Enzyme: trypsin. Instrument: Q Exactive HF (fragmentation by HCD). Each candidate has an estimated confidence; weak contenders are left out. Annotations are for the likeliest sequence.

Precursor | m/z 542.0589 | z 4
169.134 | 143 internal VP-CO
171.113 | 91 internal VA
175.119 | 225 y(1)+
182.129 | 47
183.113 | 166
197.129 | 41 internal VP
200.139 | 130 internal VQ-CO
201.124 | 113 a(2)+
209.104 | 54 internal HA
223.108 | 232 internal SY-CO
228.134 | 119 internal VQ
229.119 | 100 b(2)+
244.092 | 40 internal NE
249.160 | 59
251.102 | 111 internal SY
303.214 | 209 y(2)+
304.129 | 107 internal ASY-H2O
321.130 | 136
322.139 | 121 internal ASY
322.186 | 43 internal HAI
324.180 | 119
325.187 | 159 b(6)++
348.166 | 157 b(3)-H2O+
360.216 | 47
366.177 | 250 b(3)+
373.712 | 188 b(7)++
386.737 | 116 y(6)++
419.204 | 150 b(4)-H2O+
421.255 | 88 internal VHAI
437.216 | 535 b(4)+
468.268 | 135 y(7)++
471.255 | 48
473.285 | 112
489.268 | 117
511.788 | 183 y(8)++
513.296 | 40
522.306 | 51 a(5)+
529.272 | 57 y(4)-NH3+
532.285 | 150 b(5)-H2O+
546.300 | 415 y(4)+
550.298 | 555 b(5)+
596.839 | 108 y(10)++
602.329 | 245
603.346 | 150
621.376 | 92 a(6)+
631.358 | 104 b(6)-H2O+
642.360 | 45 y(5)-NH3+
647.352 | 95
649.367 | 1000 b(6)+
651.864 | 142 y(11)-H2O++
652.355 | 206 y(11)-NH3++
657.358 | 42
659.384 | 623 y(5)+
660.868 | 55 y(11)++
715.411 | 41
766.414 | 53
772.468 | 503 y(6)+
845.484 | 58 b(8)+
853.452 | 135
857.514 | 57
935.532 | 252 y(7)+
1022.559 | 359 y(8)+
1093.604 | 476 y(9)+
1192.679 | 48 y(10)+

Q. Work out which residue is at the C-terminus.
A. Residue: arginine (R).

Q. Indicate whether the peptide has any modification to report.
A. None.

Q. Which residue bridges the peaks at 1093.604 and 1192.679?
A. The interval measures 99.075 and matches valine (V), residue mass 99.068.

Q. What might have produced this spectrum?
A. EVHAIVPVQVASYLLNEKR
Est. probability: 99%
Could also be: none found